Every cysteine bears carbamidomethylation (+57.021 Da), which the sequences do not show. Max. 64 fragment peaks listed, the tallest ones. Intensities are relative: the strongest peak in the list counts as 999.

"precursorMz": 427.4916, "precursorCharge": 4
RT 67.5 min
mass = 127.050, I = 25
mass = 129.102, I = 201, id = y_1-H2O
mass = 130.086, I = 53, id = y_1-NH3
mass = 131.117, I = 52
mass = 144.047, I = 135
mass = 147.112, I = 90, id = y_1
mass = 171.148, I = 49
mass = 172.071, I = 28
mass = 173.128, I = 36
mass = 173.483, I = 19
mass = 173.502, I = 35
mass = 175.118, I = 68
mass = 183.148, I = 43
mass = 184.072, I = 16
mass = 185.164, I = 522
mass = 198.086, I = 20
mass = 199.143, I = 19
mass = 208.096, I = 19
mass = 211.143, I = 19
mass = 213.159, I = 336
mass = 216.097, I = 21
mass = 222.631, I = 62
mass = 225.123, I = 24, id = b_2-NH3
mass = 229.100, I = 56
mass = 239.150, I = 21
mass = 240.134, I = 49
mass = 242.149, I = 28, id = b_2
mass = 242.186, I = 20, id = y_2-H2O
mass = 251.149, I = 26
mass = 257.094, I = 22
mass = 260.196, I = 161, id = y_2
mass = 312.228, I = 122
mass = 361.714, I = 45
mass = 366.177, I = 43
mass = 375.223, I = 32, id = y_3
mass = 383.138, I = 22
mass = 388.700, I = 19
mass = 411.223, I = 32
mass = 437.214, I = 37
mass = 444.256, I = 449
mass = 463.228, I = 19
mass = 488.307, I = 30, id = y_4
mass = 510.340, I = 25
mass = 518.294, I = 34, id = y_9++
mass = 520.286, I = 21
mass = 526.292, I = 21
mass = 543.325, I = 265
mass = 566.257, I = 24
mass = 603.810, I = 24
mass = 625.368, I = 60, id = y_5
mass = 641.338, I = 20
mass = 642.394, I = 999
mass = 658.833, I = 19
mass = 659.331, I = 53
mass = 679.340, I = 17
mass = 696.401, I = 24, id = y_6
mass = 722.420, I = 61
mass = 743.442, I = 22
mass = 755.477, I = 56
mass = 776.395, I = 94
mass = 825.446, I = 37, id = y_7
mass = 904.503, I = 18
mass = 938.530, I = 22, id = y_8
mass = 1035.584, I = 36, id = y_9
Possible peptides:
- LQSSQKPLEAHLDLK (0.90)
Modifications: none | Formula: C75H127N21O24 | Bonds covered: 10 of 14 | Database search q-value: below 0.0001 | Order not shown by the fragments: L1-Q2, S3-K6

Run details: Sample source (organism): Mus musculus. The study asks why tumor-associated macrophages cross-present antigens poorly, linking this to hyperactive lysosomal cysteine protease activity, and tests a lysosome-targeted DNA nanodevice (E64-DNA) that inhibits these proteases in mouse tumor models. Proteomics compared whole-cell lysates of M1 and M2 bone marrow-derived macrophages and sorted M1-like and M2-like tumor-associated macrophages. Protease for the digest: trypsin. Fragment spectra were generated by HCD and measured on Orbitrap Fusion Lumos.